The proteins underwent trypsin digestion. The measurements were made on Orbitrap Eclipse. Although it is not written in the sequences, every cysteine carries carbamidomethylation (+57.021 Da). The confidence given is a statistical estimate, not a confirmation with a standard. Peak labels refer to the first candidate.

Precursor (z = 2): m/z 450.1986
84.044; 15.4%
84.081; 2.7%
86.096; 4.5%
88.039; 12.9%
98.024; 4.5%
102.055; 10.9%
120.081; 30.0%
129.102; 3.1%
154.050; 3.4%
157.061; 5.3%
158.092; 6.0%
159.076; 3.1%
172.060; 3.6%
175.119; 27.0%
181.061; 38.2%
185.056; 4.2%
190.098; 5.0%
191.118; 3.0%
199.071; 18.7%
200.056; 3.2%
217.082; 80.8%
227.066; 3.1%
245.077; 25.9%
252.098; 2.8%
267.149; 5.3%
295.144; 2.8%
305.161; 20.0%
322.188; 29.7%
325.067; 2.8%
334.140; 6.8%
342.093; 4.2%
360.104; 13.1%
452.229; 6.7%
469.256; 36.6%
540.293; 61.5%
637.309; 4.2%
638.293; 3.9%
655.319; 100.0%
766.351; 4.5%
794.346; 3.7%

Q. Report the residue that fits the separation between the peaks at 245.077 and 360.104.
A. Here the gap is 115.027, a match for aspartate (D) with its residue mass of 115.027.

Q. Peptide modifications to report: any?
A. The answer is no.

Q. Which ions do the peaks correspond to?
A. 84.044: imm(E-18) | 88.039: a1 | 102.055: imm(E) | 120.081: imm(F) | 158.092: y1-17 | 175.119: y1 | 217.082: a2 | 227.066: b2-18 | 245.077: b2 | 267.149: FF-28 internal | 295.144: FF internal | 305.161: y2-17 | 322.188: y2 | 334.140: DAF internal | 342.093: b3-18 | 360.104: b3 | 452.229: y3-17 | 469.256: y3 | 540.293: y4 | 637.309: y5-18 | 638.293: y5-17 | 655.319: y5 | 766.351: y6-18

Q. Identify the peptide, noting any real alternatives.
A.
1. DEDAFFR (confidence 99%)

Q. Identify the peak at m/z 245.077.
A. The signal at m/z 245.077 is annotated b2: the first 2 residues (DE), charge 1+.

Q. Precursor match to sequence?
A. That is an error of +0.6 ppm, since the calculated m/z is 450.1983.